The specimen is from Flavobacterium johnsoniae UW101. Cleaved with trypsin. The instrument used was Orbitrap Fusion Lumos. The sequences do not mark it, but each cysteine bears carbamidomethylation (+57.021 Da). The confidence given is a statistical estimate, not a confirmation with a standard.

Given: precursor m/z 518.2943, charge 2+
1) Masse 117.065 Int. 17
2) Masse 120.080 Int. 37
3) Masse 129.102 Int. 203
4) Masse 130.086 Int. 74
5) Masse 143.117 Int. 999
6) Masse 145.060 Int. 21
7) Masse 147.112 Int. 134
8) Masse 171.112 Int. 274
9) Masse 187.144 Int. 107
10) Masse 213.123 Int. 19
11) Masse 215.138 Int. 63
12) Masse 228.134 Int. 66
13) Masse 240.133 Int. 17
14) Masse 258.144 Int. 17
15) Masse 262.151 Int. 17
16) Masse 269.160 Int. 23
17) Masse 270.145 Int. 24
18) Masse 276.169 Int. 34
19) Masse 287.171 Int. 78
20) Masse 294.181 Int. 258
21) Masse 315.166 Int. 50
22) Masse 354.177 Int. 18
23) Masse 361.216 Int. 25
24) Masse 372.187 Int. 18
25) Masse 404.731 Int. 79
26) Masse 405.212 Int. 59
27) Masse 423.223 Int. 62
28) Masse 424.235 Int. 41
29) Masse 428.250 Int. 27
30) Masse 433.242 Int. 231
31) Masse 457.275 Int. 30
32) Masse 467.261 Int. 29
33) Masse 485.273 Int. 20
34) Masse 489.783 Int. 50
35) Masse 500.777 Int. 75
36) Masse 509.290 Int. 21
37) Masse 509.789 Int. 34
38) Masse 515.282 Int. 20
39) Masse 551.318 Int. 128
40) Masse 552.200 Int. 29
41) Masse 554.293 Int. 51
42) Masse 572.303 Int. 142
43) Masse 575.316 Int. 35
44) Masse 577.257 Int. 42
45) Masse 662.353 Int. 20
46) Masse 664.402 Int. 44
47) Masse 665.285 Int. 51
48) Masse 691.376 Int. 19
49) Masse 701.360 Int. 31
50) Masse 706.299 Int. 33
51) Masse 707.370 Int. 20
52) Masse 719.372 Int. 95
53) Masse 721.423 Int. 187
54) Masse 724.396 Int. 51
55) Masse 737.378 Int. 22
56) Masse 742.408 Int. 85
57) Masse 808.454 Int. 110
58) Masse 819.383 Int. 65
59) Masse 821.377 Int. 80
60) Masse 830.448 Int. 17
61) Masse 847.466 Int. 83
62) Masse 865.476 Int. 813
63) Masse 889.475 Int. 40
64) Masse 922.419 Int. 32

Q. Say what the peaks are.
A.
GS-CO internal: 117.065
imm. F: 120.080
y1-H2O: 129.102
y1-NH3: 130.086
a2: 143.117
GS internal: 145.060
y1: 147.112
b2: 171.112
b3: 228.134
KE-H2O internal: 240.133
KE internal: 258.144
y2-H2O: 276.169
a4: 287.171
y2: 294.181
b4: 315.166
b5-H2O: 354.177
y6^2: 361.216
b5: 372.187
y7^2: 404.731
y3-H2O: 405.212
y3: 423.223
y8-H2O^2: 424.235
GIKE internal: 428.250
y8^2: 433.242
a6: 457.275
b6-H2O: 467.261
b6: 485.273
y9^2: 489.783
prec-H2O^2: 509.290
y4: 551.318
y5: 664.402
y6: 721.423
b8-H2O: 724.396
b8: 742.408
y7: 808.454
y8-H2O: 847.466
y8: 865.476
b9: 889.475

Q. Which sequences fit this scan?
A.
1) GLGSGIKEFK [99%]
Looks chimeric with: ITGVICGCR (2+, m/z 518.26): b2 215.138, y4 552.200, y5 665.285, b7 701.360, y7 821.377, y8 922.419